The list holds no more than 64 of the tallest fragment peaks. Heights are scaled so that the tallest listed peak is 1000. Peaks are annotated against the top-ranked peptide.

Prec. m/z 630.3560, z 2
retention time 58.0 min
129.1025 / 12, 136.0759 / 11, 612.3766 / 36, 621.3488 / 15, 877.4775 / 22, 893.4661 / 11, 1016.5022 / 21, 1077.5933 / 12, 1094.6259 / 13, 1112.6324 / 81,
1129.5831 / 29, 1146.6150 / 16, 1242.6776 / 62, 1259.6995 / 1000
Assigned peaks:
893.47,y7
1146.62,y9
1094.63,b9
1129.58,y9-NH3
877.48,b7-NH3
1077.59,b9-NH3
621.35,p-H2O^2
1259.70,p
Best match: IPRSFRHLSF (probable)
Backbone bonds with an ion: 3 of 9; Protein match: Ras GTPase-activating protein 3 (RASA3, Q14644); Precursor neutral mass: 1258.697 Da; Stretches of unproven order: P2-R3, S4-S9

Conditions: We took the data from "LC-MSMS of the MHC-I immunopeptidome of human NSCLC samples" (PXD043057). The sample was prepared from Homo sapiens. Sample conditions: material: lung tumor tissue; clinical group: non-small cell lung carcinoma; extract: MHC class I immunoprecipitation (W6/32), eluted peptides. The workflow contained no protease digestion step. Acquisition was done on orbitrap.